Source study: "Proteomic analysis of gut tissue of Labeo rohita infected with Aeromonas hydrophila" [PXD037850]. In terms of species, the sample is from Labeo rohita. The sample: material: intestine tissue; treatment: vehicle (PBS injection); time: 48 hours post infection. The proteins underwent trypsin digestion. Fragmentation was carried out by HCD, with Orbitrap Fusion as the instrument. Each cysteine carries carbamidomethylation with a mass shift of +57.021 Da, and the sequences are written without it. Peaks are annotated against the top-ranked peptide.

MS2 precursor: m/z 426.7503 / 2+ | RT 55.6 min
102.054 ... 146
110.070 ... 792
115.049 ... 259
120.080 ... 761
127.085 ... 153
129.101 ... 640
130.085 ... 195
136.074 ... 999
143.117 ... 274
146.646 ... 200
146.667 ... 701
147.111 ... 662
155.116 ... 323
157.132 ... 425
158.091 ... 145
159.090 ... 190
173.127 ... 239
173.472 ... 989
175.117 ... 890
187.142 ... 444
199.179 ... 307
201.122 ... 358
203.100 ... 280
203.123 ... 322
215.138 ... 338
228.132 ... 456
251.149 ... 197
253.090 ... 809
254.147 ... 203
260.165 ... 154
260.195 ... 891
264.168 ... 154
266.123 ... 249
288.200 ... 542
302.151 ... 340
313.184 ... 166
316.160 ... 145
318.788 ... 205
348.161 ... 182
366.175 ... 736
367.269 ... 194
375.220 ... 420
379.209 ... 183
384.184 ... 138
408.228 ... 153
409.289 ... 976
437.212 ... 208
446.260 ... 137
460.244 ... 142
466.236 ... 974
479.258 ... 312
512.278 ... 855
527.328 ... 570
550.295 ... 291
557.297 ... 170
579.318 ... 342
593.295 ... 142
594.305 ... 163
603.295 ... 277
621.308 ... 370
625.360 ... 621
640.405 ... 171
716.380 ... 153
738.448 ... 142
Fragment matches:
147.11: y1 +K
260.20: y2 +L
375.22: y3 +D
512.28: y4 +H
625.36: y5 +I
313.18: y5²⁺
738.45: y6 +L
115.05: b1 +[+43.0058]-A
228.13: b2 +L
593.30: b5 +IHD
129.10: y1-H2O
130.09: y1-NH3
366.18: IHD internal
479.26: LIHD internal
110.07: imm. H
Best candidate: [+43.0058]-ALIHDLK
Est. probability: 85%
Also possible: other 15%
Mods: carbamylation on the N-terminus
Molecular formula: C38H65N11O11
Theoretical neutral mass: 851.4865 Da
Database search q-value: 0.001
Precursor neutral mass: 851.486 Da